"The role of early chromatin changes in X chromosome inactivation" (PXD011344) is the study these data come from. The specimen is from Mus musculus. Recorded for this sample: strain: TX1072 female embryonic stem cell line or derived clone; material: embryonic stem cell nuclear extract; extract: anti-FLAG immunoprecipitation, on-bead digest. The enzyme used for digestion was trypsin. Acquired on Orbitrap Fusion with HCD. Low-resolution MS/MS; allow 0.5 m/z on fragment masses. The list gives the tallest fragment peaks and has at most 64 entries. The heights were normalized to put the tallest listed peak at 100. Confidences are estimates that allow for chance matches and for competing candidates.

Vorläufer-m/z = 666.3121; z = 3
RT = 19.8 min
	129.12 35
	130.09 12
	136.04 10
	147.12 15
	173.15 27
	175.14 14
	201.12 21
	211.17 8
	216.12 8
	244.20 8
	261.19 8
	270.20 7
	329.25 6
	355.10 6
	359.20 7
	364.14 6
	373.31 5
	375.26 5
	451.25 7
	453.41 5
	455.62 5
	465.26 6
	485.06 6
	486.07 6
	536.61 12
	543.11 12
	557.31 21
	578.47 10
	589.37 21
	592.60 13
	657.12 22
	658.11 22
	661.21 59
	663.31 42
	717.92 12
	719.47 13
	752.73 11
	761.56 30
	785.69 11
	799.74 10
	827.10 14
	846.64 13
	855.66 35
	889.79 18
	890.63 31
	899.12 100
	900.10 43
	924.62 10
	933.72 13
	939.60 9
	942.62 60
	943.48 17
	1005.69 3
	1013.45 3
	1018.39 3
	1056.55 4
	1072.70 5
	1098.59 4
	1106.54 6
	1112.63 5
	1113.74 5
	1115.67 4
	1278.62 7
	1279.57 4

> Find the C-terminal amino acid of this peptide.
Lysine, symbol K.

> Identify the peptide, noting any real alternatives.
LSSGMSRPPANAETFSCNK 99%

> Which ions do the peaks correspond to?
- y17(2+), 899.12
- y18(2+), 942.62
- y1-H2O, 129.12
- y16(2+), 855.66
- y14(2+), 761.56
- a2 or b4(2+), 173.15
- b2, 201.12
- y1, 147.12
- y15(2+), 827.10
- y16-H2O(2+), 846.64
- b7, 719.47
- y10(2+), 543.11
- y13(2+), 717.92
- y2, 261.19
- y2-NH3, 244.20
- y4, 451.25
- y12, 1278.62
- b3-H2O, 270.20
- y3, 364.14
- b11, 1098.59
- y12 M+1, 1279.57
- y9, 1013.45